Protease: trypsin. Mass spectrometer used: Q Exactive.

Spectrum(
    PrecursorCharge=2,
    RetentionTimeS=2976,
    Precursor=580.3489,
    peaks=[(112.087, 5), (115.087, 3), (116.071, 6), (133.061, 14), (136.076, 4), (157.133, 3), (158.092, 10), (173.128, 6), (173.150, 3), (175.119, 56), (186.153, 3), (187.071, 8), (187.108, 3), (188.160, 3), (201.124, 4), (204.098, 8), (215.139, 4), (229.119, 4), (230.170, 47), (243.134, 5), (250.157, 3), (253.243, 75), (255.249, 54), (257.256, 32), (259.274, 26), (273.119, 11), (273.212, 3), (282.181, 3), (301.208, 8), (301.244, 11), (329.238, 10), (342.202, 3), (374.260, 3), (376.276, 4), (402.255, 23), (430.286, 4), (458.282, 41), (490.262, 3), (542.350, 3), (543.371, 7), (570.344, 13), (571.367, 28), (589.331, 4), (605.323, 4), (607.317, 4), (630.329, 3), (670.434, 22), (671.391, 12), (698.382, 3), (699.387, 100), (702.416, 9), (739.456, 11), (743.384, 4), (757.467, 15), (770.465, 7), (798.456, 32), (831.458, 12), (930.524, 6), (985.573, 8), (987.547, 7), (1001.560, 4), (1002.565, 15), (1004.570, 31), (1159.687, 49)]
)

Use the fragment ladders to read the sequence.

The 2+ precursor at m/z 580.3489 corresponds to a neutral mass of 1158.683 Da.

From a start of water plus a proton (19.018), the y ions read from the C-terminal end:
y1 175.119: +156.101 = R
y? 490.262: +315.143 = an unresolved gap
y? 589.331: +99.069 = V
y? 702.416: +113.085 = L/I
y? 831.458: +129.042 = E
MH+ minus the last y ion: 328.23 = V with the terminal +229.16

b series | from N-terminus | start H+ (1.007):
b1 329.238: +328.231 = V with the terminal +229.16
b2 458.282: +129.044 = E
b3 571.367: +113.085 = L/I
b4 670.434: +99.067 = V
b5 757.467: +87.033 = S
b7 985.573: +228.106 = maybe D + L/I, or E + V, or M + P; order not shown
Between the last b ion and the whole peptide (MH+ - H2O): 156.11 = R

These singly charged ions give only part of the sequence: [TMT6plex]-VELVS(228.106 Da)R. L stands for leucine or isoleucine, which have the same mass.

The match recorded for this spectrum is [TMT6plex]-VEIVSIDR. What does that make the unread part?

228.106 Da is ID, whose residues add up to 228.111.
Total: 1158.681 Da calculated, 1158.683 Da from the precursor.

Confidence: 0.99
Assignments: y1 (175.119) | y4 (490.262) | y5 (589.331) | y6 (702.416) | y7 (831.458) | b1 (329.238) | b2 (458.282) | b3 (571.367) | b4 (670.434) | b5 (757.467) | b7 (985.573) | y1-NH3 (158.092) | y2-NH3 (273.119) | b5-H2O (739.456) | a1 (301.244) | a2 (430.286) | a3 (543.371) | precursor (1159.687) | EIV internal (342.202) | immonium R-NH3 (112.087) | tag ion (230.170)